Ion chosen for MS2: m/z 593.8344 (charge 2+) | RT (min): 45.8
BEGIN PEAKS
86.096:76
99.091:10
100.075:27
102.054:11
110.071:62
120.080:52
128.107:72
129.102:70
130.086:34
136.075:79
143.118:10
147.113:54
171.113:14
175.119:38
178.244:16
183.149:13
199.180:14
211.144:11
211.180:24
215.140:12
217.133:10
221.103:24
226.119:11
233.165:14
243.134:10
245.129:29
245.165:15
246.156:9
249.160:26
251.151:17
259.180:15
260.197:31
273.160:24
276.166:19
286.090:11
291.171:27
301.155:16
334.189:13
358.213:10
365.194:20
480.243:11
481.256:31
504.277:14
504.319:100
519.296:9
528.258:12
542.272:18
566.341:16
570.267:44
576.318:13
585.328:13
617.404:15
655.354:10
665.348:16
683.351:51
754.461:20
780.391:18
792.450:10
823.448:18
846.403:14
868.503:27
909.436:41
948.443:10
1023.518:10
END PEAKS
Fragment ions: 504.32 = y4, 136.08 = immonium Y, 86.10 = immonium L/I, 128.11 = a1, 129.10 = y1-H2O, 110.07 = immonium H, 147.11 = y1, 120.08 = immonium F, 683.35 = b5, 570.27 = b4, 130.09 = y1-NH3, 260.20 = y2, 245.13 = internal-PF, 291.17 = a2, 868.50 = y7, 754.46 = y6, 365.19 = internal-NHI, 542.27 = a4, 251.15 = internal-HI, 301.16 = b2-H2O, 617.40 = y5, 183.15 = internal-IP-CO, 528.26 = internal-YNHI, 211.14 = internal-IP, 217.13 = internal-PF-CO, 655.35 = a5, 358.21 = internal-IPF
Top candidate: (ac)-LYNHIPFLK (very likely)
Mods: acetylation on the N-terminus
Mass error: -0.3 ppm
Matched intensity: 61%
Backbone bonds with an ion: 6 of 8
Measured neutral mass: 1185.654 Da

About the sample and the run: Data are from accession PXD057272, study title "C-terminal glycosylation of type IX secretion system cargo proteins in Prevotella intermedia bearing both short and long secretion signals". The sample analysed here came from Prevotella intermedia ATCC 25611 = DSM 20706. The protein sample was treated with trypsin for digestion. The data come from Orbitrap Fusion Lumos.